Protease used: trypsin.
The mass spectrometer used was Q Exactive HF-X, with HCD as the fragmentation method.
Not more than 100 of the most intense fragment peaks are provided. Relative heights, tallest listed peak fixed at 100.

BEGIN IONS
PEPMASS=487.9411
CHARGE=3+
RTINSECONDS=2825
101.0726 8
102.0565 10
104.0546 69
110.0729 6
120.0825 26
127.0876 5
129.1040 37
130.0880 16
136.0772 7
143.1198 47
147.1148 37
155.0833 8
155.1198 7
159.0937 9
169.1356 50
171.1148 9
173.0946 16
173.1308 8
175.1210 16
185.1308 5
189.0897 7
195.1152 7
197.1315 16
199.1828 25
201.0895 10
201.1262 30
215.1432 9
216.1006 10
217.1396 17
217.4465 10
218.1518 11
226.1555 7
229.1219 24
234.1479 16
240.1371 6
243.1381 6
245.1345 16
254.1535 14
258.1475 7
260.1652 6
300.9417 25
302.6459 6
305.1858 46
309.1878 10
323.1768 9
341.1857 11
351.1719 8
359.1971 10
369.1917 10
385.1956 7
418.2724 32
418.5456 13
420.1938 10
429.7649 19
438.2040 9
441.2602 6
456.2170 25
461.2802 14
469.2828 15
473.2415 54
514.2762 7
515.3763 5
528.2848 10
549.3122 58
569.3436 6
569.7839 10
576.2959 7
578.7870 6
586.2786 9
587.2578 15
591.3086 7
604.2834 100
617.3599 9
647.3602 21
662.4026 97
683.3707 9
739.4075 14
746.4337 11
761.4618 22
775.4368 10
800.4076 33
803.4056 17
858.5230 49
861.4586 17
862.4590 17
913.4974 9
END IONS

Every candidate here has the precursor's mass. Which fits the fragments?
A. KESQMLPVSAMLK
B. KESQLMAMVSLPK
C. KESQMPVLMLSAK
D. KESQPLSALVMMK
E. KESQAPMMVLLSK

Option: C; peptide: KESQMPVLMLSAK. Matched fragment ions of the b and y series: 10 for A, 4 for B, 17 for C, 5 for D and 5 for E.

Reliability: highly likely
Fragment matches: [(101.0726, "imm Q"), (102.0565, "imm E"), (104.0546, "imm M"), (129.1040, "y1-H2O"), (130.0880, "y1-NH3"), (147.1148, "y1"), (169.1356, "internal PV-CO"), (173.0946, "b3(2+)"), (197.1315, "internal PV"), (201.1262, "y2-NH3"), (216.1006, "internal SQ"), (217.1396, "internal LM-CO"), (218.1518, "y2"), (240.1371, "b2-H2O"), (245.1345, "internal LM"), (258.1475, "b2"), (302.6459, "b5(2+)"), (305.1858, "y3"), (351.1719, "b6(2+)"), (418.2724, "y4"), (429.7649, "y8(2+)"), (441.2602, "internal MPVL"), (456.2170, "b4-NH3"), (473.2415, "b4"), (549.3122, "y5"), (586.2786, "b5-H2O"), (587.2578, "b5-NH3"), (604.2834, "b5"), (662.4026, "y6"), (761.4618, "y7"), (800.4076, "b7"), (858.5230, "y8"), (913.4974, "b8")]
Probably co-isolated: IDVWGVGTK (2+), giving b2 229.1219, y5 461.2802, b4 514.2762, y6 647.3602, y7 746.4337, y8 861.4586